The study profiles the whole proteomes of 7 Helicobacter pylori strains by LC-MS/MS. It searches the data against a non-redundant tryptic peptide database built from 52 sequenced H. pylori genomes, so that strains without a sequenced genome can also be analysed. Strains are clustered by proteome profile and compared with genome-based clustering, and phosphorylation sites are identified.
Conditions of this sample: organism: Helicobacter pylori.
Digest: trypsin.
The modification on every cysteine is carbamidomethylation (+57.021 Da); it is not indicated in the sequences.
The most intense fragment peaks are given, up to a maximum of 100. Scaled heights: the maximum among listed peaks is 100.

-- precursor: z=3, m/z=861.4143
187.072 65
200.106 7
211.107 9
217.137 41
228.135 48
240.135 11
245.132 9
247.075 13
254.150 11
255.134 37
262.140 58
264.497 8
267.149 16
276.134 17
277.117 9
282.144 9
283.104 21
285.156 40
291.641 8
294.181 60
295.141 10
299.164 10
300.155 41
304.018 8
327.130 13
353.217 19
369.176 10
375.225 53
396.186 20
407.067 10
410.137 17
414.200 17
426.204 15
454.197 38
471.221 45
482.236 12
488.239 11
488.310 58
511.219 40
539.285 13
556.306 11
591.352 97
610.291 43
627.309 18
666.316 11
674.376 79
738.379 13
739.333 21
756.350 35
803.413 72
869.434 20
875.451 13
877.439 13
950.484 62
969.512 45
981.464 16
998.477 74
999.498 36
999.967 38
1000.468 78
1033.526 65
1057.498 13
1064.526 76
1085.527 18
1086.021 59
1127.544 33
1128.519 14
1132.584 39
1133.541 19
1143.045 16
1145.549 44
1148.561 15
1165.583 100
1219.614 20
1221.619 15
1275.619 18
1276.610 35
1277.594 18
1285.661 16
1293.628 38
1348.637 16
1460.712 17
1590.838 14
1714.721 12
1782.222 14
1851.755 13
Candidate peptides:
- DALNGIMDYLQESVGTHM[Oxidation]PSIFK 99%
Modifications: oxidation on M18 | Elemental formula: C113H176N28O37S2 | Calculated monoisotopic mass: 2581.2193 Da | Precursor error: +0.7 ppm | Intensity explained: 32% | Bonds covered: 12 of 22 | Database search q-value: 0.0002 | Observed mass: 2581.221 Da | Residues the ladder does not order: D1-A2, M7-E12, G15-T16, P19-I21, F22-K23
Marked peaks: 187.072: b2; 282.144: b3-H2O; 285.156: int. LNG; 294.181: y2; 300.155: b3; 396.186: b4-H2O; 410.137: int. MDY; 414.200: b4; 454.197: b5-NH3; 471.221: b5; 591.352: y5; 666.316: y12-NH3²⁺; 738.379: y6; 875.451: y7; 969.512: y9-CH4SO; 999.967: y17²⁺; 1000.468: y17²⁺ 13C; 1033.526: y9; 1132.584: y10; 1133.541: y20-NH3²⁺; 1219.614: y11